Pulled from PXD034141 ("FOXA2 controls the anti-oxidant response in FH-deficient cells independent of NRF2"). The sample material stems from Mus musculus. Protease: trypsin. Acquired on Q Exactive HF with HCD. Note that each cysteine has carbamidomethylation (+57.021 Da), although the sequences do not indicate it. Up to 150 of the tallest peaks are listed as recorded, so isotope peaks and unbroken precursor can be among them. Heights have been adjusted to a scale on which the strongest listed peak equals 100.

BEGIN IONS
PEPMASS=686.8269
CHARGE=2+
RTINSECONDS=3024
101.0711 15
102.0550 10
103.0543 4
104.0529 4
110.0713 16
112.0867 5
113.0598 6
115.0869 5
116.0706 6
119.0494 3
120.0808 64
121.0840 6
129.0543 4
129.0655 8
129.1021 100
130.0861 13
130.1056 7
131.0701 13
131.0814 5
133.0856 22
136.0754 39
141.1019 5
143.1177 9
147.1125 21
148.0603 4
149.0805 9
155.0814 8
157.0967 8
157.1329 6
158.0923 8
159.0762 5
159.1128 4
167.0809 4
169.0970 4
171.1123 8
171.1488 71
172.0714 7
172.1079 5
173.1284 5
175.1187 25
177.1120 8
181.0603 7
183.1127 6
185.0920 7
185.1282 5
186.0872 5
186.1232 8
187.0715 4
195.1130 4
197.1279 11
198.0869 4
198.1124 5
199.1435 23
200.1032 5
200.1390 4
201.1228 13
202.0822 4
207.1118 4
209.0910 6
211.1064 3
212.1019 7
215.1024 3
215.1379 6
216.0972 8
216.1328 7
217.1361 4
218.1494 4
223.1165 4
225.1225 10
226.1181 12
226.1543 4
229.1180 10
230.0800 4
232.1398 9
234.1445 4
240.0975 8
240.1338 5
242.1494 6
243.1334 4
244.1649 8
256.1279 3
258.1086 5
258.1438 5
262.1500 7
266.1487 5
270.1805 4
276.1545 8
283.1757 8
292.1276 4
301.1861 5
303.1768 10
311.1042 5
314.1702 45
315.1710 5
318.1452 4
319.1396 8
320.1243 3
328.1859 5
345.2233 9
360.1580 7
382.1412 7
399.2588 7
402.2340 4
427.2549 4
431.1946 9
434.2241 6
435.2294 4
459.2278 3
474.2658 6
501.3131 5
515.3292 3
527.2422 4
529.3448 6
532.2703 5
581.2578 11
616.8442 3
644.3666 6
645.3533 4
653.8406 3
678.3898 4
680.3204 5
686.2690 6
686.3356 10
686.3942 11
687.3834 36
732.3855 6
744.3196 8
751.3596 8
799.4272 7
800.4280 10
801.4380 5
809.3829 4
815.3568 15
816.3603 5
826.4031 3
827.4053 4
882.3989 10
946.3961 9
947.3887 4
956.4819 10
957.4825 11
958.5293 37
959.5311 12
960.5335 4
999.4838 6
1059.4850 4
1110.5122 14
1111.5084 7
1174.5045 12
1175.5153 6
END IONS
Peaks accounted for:
  148.0603 y1 +E
  276.1545 y2 +K
  434.2241 y4 +AS
  581.2578 y5 +M[+15.9949]
  744.3196 y6 +Y
  815.3568 y7 +A
  946.3961 y8 +M
  1059.4850 y9 +L
  1174.5045 y10 +D
  199.1435 b2 +VV
  314.1702 b3 +D
  427.2549 b4 +L
  258.1438 y2-H2O
  680.3204 y6-CH4SO
  751.3596 y7-CH4SO
  882.3989 y8-CH4SO
  1110.5122 y10-CH4SO
  171.1488 a2
  399.2588 a4
  328.1859 int VDL
  360.1580 int DLM
  382.1412 int AYM[+15.9949]
  431.1946 int DLMA
  459.2278 int VDLM
  102.0550 E immonium
  104.0529 M immonium
  136.0754 Y immonium
  315.1710 b3 isotope
  435.2294 y4 isotope
  816.3603 y7 isotope
  1111.5084 y10-CH4SO isotope
  1175.5153 y10 isotope
Candidates:
#1 VVDLMAYM[+15.9949]ASKE [high, 99%]
Modifications: oxidation on M8
Chemical formula: C59H97N13O20S2
Monoisotopic mass: 1371.6414 Da
Precursor mass error: -1.6 ppm
Share of listed intensity explained: 28%
Measured neutral mass: 1371.639 Da
Residues the ladder does not order: A9-S10